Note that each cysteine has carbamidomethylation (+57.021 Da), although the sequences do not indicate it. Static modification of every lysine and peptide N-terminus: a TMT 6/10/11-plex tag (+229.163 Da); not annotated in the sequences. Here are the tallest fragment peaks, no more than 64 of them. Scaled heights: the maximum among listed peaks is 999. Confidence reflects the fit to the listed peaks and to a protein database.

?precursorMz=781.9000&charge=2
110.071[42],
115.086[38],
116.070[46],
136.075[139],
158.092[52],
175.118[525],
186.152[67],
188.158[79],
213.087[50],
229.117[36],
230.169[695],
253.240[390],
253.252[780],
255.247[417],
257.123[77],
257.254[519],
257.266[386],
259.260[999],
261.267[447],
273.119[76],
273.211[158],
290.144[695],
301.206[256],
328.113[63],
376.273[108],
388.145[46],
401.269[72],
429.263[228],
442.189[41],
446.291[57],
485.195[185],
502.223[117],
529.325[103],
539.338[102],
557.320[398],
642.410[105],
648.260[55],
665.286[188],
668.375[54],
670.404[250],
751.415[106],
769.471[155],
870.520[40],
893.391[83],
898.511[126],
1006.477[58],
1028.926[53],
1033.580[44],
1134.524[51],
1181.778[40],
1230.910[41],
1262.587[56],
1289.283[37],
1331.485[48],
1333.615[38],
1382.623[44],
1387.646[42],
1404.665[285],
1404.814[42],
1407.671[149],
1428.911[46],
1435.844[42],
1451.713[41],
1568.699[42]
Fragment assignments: y1 at 175.118 | y2 at 290.144 | y4 at 502.223 | y5 at 665.286 | y7 at 893.391 | y8 at 1006.477 | y9 at 1134.524 | y10 at 1262.587 | b1 at 301.206 | b2 at 429.263 | b3 at 557.320 | b4 at 670.404 | b5 at 769.471 | b6 at 898.511 | y1-NH3 at 158.092 | y2-NH3 at 273.119 | y3-NH3 at 388.145 | y4-NH3 at 485.195 | y5-NH3 at 648.260 | a1 at 273.211 | a2 at 401.269 | a3 at 529.325 | a4 at 642.410 | a6 at 870.520 | internal PDD at 328.113 | immonium Y at 136.075 | intact tag at 230.169
Proposed peptide: AQQLVEYPDDR (prob. 99%)
Modifications: only the fixed ones
Elemental formula: C65[13C]4H108N17[15N]O23
Calculated monoisotopic mass: 1561.7939 Da
Matched intensity: 46%
Backbone bonds with an ion: 9 of 10
Source protein: Nucleophosmin 1 (MGAL_10B087379, A0A8B6CK33)
Position in protein: 119-129
Taxon: Mytilus galloprovincialis
Observed mass: 1561.785 Da
Order not shown by the fragments: P8-D9

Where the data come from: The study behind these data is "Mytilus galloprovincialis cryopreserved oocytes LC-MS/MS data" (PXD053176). The biological source of the sample is Mytilus galloprovincialis. Recorded for this sample: material: oocytes; multiplexed conditions: seawater control, DMSO 1.5 M, ethylene glycol 1.5 M, each cryoprotectant with flash freezing or monitored slow freezing; fraction: 1. Proteolytic enzyme: trypsin. What were the spectra measured on? LTQ Orbitrap Elite.